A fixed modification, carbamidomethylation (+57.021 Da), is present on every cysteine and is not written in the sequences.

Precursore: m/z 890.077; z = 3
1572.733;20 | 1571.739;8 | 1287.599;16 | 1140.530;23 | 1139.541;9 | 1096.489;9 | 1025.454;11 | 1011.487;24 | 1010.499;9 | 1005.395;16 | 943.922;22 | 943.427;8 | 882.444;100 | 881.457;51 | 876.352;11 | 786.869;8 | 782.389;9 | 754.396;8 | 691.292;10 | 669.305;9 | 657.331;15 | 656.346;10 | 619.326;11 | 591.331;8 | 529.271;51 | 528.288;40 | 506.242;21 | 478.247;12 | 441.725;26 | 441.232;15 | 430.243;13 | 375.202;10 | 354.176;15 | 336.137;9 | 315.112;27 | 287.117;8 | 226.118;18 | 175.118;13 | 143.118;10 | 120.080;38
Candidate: GIFGMIYPGCPSTFEEPQQ[Deamidated]PQQR (speculative); alternatively GIFGMIYPGCPSTFEEPQQPQQ[Deamidated]R (speculative); alternatively GIFGMIYPGCPSTFEEPQQPQ[Deamidated]QR (speculative); alternatively GIFGMIYPGCPSTFEEPQ[Deamidated]QPQQR (speculative)
These differ only in where the modification sits.
From protein: Glycinin G1 (GY1, P04776)
What each peak is (first sequence): 120.080 imm F, 143.118 a2, 175.118 y1, 226.118 int. PQ, 315.112 int. PGC, 336.137 int. FGM, 354.176 int. PQQ, 375.202 b4, 441.725 y7++, 478.247 a5, 506.242 b5, 528.288 y4, 591.331 a6, 619.326 b6, 657.331 y5, 691.292 int. PSTFEE, 754.396 a7, 782.389 b7, 786.869 y13++, 882.444 y7, 943.922 y16++, 1011.487 y8, 1025.454 y17++, 1096.489 b10, 1140.530 y9, 1287.599 y10, 1572.733 y13

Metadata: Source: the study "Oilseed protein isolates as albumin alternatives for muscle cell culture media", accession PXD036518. The digest was prepared with trypsin. Tandem mass spectra were obtained on Orbitrap Exploris 480 by means of HCD fragmentation.